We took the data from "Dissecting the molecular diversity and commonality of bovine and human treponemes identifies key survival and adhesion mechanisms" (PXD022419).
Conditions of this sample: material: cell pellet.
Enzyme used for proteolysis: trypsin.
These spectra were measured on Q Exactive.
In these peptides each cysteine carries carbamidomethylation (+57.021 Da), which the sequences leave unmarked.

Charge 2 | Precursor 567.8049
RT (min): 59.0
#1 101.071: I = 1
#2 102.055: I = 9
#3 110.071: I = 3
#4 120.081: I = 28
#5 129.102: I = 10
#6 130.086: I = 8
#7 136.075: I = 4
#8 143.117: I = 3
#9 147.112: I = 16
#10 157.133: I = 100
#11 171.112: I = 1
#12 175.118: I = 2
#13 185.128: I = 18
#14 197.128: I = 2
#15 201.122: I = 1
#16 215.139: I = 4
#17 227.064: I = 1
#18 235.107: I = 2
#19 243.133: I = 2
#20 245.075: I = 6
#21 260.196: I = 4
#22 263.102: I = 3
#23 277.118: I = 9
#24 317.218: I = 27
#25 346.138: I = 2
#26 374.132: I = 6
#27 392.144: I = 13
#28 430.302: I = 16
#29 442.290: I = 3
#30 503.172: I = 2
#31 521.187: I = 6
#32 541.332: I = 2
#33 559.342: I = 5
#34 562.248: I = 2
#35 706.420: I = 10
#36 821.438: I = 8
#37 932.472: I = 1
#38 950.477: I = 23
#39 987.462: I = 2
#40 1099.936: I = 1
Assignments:
imm. E 102.06
imm. F 120.08
y1-H2O 129.10
y1-NH3 130.09
internal IG-CO 143.12
y1 147.11
a2 157.13
internal IG 171.11
b2 185.13
internal IE-CO 215.14
internal ED-H2O 227.06
internal DF-CO 235.11
internal IE 243.13
internal ED 245.08
y2 260.20
internal DF 263.10
internal FE 277.12
y3 317.22
internal EDF-H2O 374.13
internal EDF 392.14
y4 430.30
internal EDFE 521.19
y5-H2O 541.33
y5 559.34
y7 821.44
y8-H2O 932.47
y8 950.48
Ranked matches:
1) AIEDFEIGLK (almost certain, 99%)
Modifications: none
Calculated monoisotopic mass: 1133.5968 Da
Error: -1.4 ppm
Explained intensity: 90%
Backbone bonds with an ion: 7 of 9
Order taken from the database: A1-I2, D4-F5